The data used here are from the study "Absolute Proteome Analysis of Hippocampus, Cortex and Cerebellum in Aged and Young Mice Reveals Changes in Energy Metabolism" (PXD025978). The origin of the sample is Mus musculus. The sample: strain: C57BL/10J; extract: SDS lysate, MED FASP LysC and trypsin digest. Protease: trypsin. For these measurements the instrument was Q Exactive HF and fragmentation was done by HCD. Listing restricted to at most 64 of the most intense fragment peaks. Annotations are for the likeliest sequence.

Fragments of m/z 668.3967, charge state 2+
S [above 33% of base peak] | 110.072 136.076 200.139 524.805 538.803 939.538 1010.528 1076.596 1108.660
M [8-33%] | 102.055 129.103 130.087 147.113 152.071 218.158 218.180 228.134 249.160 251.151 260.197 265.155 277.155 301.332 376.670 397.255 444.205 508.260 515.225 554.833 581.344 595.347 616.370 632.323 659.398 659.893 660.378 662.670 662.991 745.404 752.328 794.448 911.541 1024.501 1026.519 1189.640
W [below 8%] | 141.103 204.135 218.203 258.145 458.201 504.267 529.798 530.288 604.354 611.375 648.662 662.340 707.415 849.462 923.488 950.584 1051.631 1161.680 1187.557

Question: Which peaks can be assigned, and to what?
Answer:
m/z 147.113: y1
m/z 260.197: y2
m/z 397.255: y3
m/z 950.584: y9
m/z 1051.631: y10
m/z 1108.660: y11
m/z 554.833: y11^2+
m/z 611.375: y12^2+
m/z 228.134: b2
m/z 939.538: b10
m/z 1076.596: b11
m/z 538.803: b11^2+
m/z 595.347: b12^2+
m/z 129.103: y1-18
m/z 130.087: y1-17
m/z 529.798: b11-18^2+
m/z 530.288: b11-17^2+
m/z 200.139: a2
m/z 911.541: a10
m/z 659.398: precursor-18^2+
m/z 251.151: HI internal
m/z 110.072: immonium H

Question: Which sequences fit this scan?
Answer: NLGTGLRAGVHIK
How sure: confident

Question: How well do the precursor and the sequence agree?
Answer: The m/z calculates to 668.3964, so the error is +0.4 ppm.

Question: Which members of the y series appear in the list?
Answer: y1, y2, y3, y9, y10, y11 and y12.

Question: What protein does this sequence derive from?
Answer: Creatine kinase U-type, mitochondrial (Ckmt1, P30275), residues 320 to 332 (not unique: other genes encoding it, 1).